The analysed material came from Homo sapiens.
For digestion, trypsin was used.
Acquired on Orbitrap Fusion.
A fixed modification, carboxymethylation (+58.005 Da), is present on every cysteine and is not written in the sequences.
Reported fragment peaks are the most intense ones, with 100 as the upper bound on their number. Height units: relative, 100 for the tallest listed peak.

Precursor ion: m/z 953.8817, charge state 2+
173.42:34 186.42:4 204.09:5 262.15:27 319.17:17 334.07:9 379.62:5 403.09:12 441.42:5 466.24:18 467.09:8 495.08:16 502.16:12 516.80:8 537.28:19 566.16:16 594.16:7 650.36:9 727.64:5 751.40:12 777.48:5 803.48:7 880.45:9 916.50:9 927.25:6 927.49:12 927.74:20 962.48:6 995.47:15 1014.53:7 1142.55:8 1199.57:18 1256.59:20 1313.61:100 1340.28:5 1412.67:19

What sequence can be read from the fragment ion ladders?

Precursor neutral mass is 1905.749 Da (m/z 953.8817, charge state 2+).

Beginning at water plus a proton (19.018), read the y ions from the C-terminus:
y(n) 319.17: +300.15 = a stretch of undetermined residues
y(n) 466.24: +147.07 = F
y(n) 537.28: +71.04 = A
y(n) 650.36: +113.08 = L/I
y(n) 751.40: +101.04 = T
y(n) 880.45: +129.05 = E
y(n) 995.47: +115.02 = D
y(n) 1142.55: +147.08 = F
y(n) 1199.57: +57.02 = G
y(n) 1256.59: +57.02 = G
y(n) 1313.61: +57.02 = G
y(n) 1412.67: +99.06 = V
Delta (MH+ - last y): 494.09 = a stretch of undetermined residues

b-ion ladder, read starting at the N-terminus, from a single proton (1.007):
b(n) 334.07: +333.06 = a stretch of undetermined residues
b(n) 495.08: +161.01 = C(+58.01)
b(n) 594.16: +99.08 = V

These steps get as far as <gap 333.06>CVGGGFDETLAF<gap 300.15>, leaving the gaps open. L is written for L/I.

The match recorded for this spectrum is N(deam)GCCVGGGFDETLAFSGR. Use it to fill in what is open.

N(deam)GC(cm) weighs 333.063, for the gap of 333.06.
SGR weighs 300.155, for the gap of 300.15.
The whole peptide comes to 1905.751 Da, against 1905.749 measured.

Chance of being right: 0.98
Peak labels:
y3 319.17
y4 466.24
y5 537.28
y6 650.36
y7 751.40
y8 880.45
y9 995.47
y10 1142.55
y11 1199.57
y12 1256.59
y13 1313.61
y14 1412.67
b3 334.07
b4 495.08
b5 594.16
a4 467.09
a5 566.16